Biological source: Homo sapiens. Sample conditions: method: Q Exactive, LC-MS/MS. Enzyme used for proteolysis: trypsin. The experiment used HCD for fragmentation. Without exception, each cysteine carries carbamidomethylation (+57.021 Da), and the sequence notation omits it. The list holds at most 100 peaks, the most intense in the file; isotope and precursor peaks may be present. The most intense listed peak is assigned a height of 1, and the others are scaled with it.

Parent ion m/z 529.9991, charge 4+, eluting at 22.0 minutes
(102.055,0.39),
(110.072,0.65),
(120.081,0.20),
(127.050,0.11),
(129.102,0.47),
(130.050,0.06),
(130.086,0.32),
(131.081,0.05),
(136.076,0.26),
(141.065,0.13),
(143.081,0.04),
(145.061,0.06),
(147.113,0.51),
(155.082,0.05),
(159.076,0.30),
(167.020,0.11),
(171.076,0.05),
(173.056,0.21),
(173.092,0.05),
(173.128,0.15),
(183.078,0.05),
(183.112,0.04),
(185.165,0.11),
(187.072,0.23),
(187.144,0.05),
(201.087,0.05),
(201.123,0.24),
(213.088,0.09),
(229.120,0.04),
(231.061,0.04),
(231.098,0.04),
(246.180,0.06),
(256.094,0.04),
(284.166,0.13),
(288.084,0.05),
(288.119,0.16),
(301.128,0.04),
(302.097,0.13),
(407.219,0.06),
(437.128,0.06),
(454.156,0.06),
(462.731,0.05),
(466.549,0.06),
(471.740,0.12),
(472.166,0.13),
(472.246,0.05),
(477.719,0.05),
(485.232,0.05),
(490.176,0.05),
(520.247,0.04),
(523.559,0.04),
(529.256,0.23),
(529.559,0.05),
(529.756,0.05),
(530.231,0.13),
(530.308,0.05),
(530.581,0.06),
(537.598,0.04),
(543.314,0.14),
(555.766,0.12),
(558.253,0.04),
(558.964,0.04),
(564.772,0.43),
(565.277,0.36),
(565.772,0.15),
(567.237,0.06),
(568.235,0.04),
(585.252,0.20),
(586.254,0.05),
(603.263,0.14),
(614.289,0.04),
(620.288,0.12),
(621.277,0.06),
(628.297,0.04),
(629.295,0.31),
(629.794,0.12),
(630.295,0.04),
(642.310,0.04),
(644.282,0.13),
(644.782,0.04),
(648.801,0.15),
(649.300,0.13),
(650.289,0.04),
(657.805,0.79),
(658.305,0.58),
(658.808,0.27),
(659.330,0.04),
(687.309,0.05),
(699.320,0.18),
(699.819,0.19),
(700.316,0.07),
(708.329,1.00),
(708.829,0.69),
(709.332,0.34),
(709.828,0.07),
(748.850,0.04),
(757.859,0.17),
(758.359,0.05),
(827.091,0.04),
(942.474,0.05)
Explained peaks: 147.113: y(1) +K, 407.219: y(8)^2+, 942.474: y(9) +E, 471.740: y(9)^2+, 564.772: y(11)^2+ +AD, 629.295: y(12)^2+ +E, 657.805: y(13)^2+ +G, 708.329: y(14)^2+ +T, 757.859: y(15)^2+ +V, 173.056: b(2) +DG, 302.097: b(3) +E, 490.176: b(5) +TS, 603.263: b(6) +L, 129.102: y(1)-H2O, 130.086: y(1)-NH3, 462.731: y(9)-H2O^2+, 520.247: y(10)-H2O^2+, 555.766: y(11)-H2O^2+, 620.288: y(12)-H2O^2+, 648.801: y(13)-H2O^2+, 699.320: y(14)-H2O^2+, 699.819: y(14)-NH3^2+, 748.850: y(15)-H2O^2+, 472.166: b(5)-H2O, 585.252: b(6)-H2O, 145.061: a(2), 131.081: int(TG-CO), 141.065: int(TG-H2O), 159.076: int(TG), 173.092: int(EA-CO), 173.128: int(SL-CO), 183.078: int(EA-H2O), 183.112: int(SL-H2O), 187.072: int(GE), 201.087: int(EA), 201.123: int(SL), 213.088: int(ET-H2O), 231.098: int(ET), 288.119: int(GET), 102.055: Imm-E, 110.072: Imm-H, 472.246: y(9)^2+ iso1, 565.277: y(11)^2+ iso1, 586.254: b(6)-H2O iso1, 629.794: y(12)^2+ iso1, 630.295: y(12)^2+ iso2, 649.300: y(13)-H2O^2+ iso1, 658.305: y(13)^2+ iso1, 658.808: y(13)^2+ iso2, 700.316: y(14)-NH3^2+ iso1, 708.829: y(14)^2+ iso1, 709.332: y(14)^2+ iso2, 709.828: y(14)^2+ iso3, 758.359: y(15)^2+ iso1
Sequences that fit:
1. DGETSLVTGEADEGRAGTSHK 99%
Chemical formula: C84H137N27O37; Precursor error: +0.2 ppm; Intensity explained: 77%; Protein: DDB1- and CUL4-associated factor 5 (DCAF5, Q96JK2); Protein's organism: Homo sapiens; Observed mass: 2115.967 Da